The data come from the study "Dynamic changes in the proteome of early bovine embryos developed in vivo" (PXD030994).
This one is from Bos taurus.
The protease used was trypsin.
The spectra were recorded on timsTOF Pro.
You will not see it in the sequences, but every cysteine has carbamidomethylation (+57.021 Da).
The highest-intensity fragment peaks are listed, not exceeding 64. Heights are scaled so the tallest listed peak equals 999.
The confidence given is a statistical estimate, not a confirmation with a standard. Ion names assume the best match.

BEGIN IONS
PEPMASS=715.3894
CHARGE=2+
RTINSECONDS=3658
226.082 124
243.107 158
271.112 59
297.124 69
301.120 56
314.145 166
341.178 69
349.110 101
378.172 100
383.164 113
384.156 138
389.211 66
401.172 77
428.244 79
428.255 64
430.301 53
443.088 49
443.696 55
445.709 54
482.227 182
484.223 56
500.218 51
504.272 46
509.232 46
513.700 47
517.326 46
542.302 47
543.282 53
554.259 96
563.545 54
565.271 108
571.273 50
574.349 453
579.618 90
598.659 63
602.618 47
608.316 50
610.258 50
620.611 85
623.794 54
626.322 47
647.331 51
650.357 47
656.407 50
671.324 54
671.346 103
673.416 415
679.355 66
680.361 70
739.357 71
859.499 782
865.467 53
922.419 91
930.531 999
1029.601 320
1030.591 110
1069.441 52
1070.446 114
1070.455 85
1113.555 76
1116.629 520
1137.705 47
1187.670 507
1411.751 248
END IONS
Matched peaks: b2-NH3 (226.082); b2 (243.107); b3 (314.145); b4-H2O (383.164); b4-NH3 (384.156); b4 (401.172); y4 (430.301); b5-H2O (482.227); y5 (517.326); a6 (543.282); b6-NH3 (554.259); b6 (571.273); y6 (574.349); y7 (673.416); b7-H2O (739.357); y8 (859.499); y9 (930.531); y10 (1029.601); y11 (1116.629); y12 (1187.670)
Sequences that fit:
1) NQASVAWVGSVAIK (confidence 99%)
PTMs: none
Formula: C64H104N18O19
Calculated monoisotopic mass: 1428.7725 Da
Mass error: -5.8 ppm
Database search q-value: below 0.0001
Protein match: Sphingomyelin phosphodiesterase (SMPD1, Q0VD19)
Residues: 101-114